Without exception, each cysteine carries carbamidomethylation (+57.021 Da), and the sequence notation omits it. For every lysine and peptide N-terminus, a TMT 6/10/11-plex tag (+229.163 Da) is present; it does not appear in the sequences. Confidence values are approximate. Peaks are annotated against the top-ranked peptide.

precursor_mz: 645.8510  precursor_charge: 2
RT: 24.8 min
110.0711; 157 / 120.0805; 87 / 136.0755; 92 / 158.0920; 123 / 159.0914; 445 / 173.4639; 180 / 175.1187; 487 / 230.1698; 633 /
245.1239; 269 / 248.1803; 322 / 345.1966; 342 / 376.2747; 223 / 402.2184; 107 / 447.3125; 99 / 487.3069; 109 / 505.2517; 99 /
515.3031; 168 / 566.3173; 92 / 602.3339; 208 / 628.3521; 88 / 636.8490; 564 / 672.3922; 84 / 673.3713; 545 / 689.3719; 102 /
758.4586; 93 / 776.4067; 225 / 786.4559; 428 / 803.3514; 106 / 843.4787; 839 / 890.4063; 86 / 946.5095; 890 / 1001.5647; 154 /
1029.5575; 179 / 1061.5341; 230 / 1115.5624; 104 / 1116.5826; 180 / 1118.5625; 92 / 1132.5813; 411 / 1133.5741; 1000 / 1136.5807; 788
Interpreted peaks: y1 (175.1187), y4 (505.2517), y6 (689.3719), y7 (776.4067), y9 (946.5095), b1 (345.1966), b2 (402.2184), b3 (515.3031), b4 (602.3339), b5 (673.3713), b6 (786.4559), b7 (843.4787), b8 (1029.5575), b9 (1116.5826), y1-NH3 (158.0920), y2-NH3 (245.1239), a3 (487.3069), a6 (758.4586), a8 (1001.5647), parent-H2O 2+ (636.8490), W immonium (159.0914), intact tag (230.1698)
Call: DGLSALGWSR
ID confidence: 99%
Alternatives: none in contention
Modified residues: only the fixed ones
Molecular formula: C54[13C]4H92N15[15N]O17
Mass error: -4.4 ppm
Explained intensity: 63%
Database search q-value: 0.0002
Protein: Protein transport protein SFT2 (CTHT_0009930, G0S0G4)
Organism: Chaetomium thermophilum
Order taken from the database: none

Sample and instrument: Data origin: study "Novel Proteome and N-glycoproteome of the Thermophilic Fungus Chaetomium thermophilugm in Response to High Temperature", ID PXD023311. The sample was taken from Thermochaetoides thermophila. Sample conditions: strain: CGMCC 3.17990; material: mycelium; medium: CCM medium; time: 3 days growth; temperature: 30, 50 and 55 °C mixed in one TMT set; fraction: 15. For digestion, trypsin was used. Peptides were fragmented with HCD and the spectra were recorded on Q Exactive Plus.